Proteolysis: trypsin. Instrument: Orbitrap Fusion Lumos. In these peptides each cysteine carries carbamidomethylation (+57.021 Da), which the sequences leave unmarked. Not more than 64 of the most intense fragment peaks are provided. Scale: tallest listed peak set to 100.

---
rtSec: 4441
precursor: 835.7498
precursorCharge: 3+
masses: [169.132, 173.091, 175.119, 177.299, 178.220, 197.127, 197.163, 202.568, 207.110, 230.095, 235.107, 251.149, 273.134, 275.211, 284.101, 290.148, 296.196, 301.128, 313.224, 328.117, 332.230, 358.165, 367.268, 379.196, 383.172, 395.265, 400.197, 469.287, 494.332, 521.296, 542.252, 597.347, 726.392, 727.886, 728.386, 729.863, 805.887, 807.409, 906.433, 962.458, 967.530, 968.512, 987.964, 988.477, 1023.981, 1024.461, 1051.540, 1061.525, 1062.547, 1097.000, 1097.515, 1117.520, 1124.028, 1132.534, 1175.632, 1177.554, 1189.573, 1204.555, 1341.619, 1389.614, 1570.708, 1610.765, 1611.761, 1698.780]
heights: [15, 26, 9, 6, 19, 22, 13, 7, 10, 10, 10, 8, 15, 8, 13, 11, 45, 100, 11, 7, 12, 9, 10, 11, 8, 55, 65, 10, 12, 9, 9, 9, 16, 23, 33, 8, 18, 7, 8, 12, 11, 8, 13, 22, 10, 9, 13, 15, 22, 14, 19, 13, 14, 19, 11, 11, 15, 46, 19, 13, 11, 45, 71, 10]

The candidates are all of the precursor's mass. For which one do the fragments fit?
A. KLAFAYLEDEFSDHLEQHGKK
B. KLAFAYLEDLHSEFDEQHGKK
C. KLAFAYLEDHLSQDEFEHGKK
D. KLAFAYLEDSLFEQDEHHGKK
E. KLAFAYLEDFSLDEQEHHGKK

Select B (KLAFAYLEDLHSEFDEQHGKK). The counts of b and y ions that match are 12 for A, 16 for B, 12 for C, 10 for D and 10 for E.

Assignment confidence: 0.99
Peaks accounted for: 275.211 y2 | 290.148 int AFA | 296.196 b3-NH3 | 313.224 b3 | 332.230 y3 | 469.287 y4 | 597.347 y5 | 726.392 y6 | 906.433 y15 2+ | 987.964 y16 2+ | 988.477 y8 | 1051.540 b9 | 1097.000 y18 2+ | 1117.520 y9 | 1124.028 y19-NH3 2+ | 1132.534 y19 2+ | 1204.555 y10 | 1341.619 y11 | 1698.780 y14